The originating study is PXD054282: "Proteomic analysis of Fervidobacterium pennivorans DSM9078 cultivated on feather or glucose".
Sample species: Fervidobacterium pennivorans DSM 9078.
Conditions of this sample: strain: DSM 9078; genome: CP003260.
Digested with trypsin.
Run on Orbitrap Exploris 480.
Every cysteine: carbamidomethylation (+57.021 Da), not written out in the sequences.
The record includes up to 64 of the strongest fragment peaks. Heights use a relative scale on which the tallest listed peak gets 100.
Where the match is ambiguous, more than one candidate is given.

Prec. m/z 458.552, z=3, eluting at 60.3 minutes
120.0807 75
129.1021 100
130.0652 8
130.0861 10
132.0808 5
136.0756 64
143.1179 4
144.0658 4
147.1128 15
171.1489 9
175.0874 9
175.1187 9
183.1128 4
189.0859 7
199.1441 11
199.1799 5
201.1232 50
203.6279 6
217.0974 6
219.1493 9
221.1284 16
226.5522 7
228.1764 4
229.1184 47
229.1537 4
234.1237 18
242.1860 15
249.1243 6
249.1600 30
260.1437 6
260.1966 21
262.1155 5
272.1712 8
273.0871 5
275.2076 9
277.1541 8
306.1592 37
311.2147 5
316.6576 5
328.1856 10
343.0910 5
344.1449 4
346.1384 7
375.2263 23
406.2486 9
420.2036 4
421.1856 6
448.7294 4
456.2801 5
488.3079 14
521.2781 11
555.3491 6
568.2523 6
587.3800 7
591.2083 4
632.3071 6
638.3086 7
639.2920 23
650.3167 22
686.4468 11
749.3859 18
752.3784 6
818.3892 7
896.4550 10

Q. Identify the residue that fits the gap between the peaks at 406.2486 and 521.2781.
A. gap=115.0295; residue=aspartate (D); residue mass=115.0269

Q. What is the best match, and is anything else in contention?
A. NFDTFVEDMKK (0.99)

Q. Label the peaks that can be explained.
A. immonium F at 120.0807 | y1-H2O+ at 129.1021 | y1-NH3+ at 130.0861 | y1+ at 147.1128 | y3++ at 203.6279 | a2+ at 234.1237 | b2+ at 262.1155 | y2+ at 275.2076 | y5-H2O++ at 316.6576 | int. VED at 344.1449 | y3+ at 406.2486 | y7++ at 448.7294 | y4+ at 521.2781 | y5-H2O+ at 632.3071 | y5+ at 650.3167 | y6+ at 749.3859 | y7+ at 896.4550

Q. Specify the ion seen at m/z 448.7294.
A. For m/z 448.7294, the assignment is y7++: the last 7 residues (FVEDMKK), charge 2+.

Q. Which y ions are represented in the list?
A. y1, y2, y3, y4, y5, y6 and y7.

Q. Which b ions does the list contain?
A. b2.

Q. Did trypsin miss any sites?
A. Missed sites: 1, after K10.